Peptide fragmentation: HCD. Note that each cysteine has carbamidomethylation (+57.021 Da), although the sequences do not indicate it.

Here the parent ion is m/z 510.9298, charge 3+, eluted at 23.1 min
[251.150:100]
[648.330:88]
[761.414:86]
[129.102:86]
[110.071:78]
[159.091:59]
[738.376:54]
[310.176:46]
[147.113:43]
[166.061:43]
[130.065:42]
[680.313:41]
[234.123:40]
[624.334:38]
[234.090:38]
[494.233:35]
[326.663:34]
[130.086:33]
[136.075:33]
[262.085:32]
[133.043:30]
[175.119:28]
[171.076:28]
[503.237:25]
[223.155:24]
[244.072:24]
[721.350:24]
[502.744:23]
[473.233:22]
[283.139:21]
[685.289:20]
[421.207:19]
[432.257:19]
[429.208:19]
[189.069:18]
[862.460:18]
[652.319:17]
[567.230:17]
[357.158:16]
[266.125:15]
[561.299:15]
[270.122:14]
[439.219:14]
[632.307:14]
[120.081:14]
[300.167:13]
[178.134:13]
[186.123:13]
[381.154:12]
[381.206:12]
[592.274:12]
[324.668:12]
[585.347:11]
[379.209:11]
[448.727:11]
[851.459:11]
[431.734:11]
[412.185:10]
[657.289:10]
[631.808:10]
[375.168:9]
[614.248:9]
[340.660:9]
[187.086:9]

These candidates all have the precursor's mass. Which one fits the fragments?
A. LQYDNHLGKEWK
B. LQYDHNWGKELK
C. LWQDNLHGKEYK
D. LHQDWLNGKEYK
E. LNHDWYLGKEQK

Candidate D, LHQDWLNGKEYK. b and y ions with a match: 1 for A, 2 for B, 7 for C, 11 for D and 2 for E.

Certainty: 99%
Annotation: immonium H = 110.071; y1-H2O = 129.102; y1-NH3 = 130.086; immonium Y = 136.075; y1 = 147.113; immonium W = 159.091; a2 = 223.155; b2 = 251.150; int(NGK) = 300.167; y2 = 310.176; b5^2 = 340.660; b3 = 379.209; y3-H2O = 421.207; int(NGKE) = 429.208; y3 = 439.219; y11^3 = 473.233; b4 = 494.233; int(HQDW) = 567.230; y5 = 624.334; y10-H2O^2 = 631.808; y10-NH3^2 = 632.307; a5 = 652.319; b5 = 680.313; y6-NH3 = 721.350; y6 = 738.376; y7 = 851.459